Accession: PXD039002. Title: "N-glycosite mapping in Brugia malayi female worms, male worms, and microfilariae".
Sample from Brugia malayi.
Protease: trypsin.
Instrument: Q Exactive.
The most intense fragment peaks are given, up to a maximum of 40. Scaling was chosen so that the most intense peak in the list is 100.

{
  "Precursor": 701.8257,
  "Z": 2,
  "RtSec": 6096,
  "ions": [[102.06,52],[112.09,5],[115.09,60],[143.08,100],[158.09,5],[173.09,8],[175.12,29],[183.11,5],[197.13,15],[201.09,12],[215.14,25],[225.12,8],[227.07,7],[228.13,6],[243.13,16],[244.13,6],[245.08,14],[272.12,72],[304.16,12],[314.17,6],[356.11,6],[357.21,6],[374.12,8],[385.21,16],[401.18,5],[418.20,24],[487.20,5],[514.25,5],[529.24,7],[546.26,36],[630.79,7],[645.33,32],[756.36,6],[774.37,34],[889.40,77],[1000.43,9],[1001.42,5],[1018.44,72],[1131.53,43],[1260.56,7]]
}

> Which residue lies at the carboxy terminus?
R = arginine.

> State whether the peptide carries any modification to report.
No.

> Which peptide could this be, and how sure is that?
AAELEDEVQNER - very high

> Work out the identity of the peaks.
* 102.06 = Imm-E
* 112.09 = Imm-R-NH3
* 115.09 = a2
* 143.08 = b2
* 158.09 = y1-NH3
* 173.09 = internal AE-CO
* 175.12 = y1
* 201.09 = internal AE
* 215.14 = internal EL-CO
* 225.12 = internal EL-H2O
* 227.07 = internal ED-H2O
* 228.13 = internal VQ
* 243.13 = internal EL
* 244.13 = a3
* 245.08 = internal ED
* 272.12 = b3
* 304.16 = y2
* 314.17 = internal AEL
* 356.11 = internal EDE-H2O
* 357.21 = a4
* 374.12 = internal EDE
* 385.21 = b4
* 401.18 = y3-NH3
* 418.20 = y3
* 487.20 = internal ELED
* 514.25 = b5
* 529.24 = y4-NH3
* 546.26 = y4
* 630.79 = y10^2+
* 645.33 = y5
* 756.36 = y6-H2O
* 774.37 = y6
* 889.40 = y7
* 1000.43 = y8-H2O
* 1001.42 = y8-NH3
* 1018.44 = y8
* 1131.53 = y9
* 1260.56 = y10

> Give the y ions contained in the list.
y1, y2, y3, y4, y5, y6, y7, y8, y9 and y10.

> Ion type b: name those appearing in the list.
b2, b3, b4 and b5.

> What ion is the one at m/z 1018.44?
At m/z 1018.44 the ion is y8, which denotes the last 8 residues (EDEVQNER), charge 1+.

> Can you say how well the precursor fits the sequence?
The computed m/z is 701.8259; the error is therefore -0.3 ppm.